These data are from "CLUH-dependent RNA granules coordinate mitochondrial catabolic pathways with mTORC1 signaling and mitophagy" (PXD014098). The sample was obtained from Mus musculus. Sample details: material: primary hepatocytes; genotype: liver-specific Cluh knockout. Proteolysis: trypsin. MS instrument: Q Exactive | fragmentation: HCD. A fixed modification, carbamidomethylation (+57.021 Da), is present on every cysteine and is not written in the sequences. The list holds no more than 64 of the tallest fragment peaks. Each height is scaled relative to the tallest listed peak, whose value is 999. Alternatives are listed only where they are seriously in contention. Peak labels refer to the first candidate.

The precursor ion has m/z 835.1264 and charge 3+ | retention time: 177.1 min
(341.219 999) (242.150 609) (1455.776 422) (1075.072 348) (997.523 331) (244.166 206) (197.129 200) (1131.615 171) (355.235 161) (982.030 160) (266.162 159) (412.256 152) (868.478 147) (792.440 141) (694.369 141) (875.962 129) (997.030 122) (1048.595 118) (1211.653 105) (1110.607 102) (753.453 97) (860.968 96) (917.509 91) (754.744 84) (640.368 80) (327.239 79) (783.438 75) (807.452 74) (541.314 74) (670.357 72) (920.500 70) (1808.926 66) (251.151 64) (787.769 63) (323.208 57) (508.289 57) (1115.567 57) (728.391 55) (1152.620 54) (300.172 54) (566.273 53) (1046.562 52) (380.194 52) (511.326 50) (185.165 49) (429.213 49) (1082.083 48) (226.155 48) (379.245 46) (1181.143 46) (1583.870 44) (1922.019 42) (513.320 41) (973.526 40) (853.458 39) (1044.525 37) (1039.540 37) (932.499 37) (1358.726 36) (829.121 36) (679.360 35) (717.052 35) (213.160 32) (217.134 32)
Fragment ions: y2 +PK = 244.166 | y3 +P = 341.219 | y4 +A = 412.256 | y5 +V = 511.326 | y6 +E = 640.368 | y7 +I = 753.453 | y8 +D = 868.478 | y9 +E = 997.523 | y10 +I = 1110.607 | y11 +T = 1211.653 | y12 +F = 1358.726 | y13 +P = 1455.776 | y13²⁺ = 728.391 | y14 +K = 1583.870 | y14²⁺ = 792.440 | y15²⁺ +H = 860.968 | y16²⁺ +L = 917.509 | y17²⁺ +E = 982.030 | y18²⁺ +W = 1075.072 | y19²⁺ +L = 1131.615 | y19³⁺ = 754.744 | y20²⁺ +V = 1181.143 | y20³⁺ = 787.769 | b3 +AAV = 242.150 | b4 +L = 355.235 | b5 +W = 541.314 | b6 +E = 670.357 | b7 +L = 783.438 | b8 +H = 920.500 | b9 +K = 1048.595 | b15²⁺ = 875.962 | b16²⁺ +I = 932.499 | b17²⁺ +E = 997.030 | b18²⁺ +V = 1046.562 | b19²⁺ +A = 1082.083 | y2-H2O = 226.155 | y3-H2O = 323.208 | y17-NH3²⁺ = 973.526 | a4 = 327.239 | a5 = 513.320 | p-H2O³⁺ = 829.121 | int(VL-CO) = 185.165 | int(VL) = 213.160 | int(LH) = 251.151 | int(HK) = 266.162 | int(LW) = 300.172 | int(LHK) = 379.245 | int(ELH) = 380.194 | int(LWE) = 429.213 | int(ELHK) = 508.289 | int(WELH) = 566.273
Peptide matches:
- AAVLWELHKPFTIEDIEVAPPK (confidence 99%)
Precursor mass error: +2.0 ppm; Share of listed intensity explained: 88%; Backbone bonds with an ion: 19 of 21; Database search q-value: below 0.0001; Source protein: Alcohol dehydrogenase 1 (Adh1, P00329); Protein positions: 12-33; Precursor neutral mass: 2502.357 Da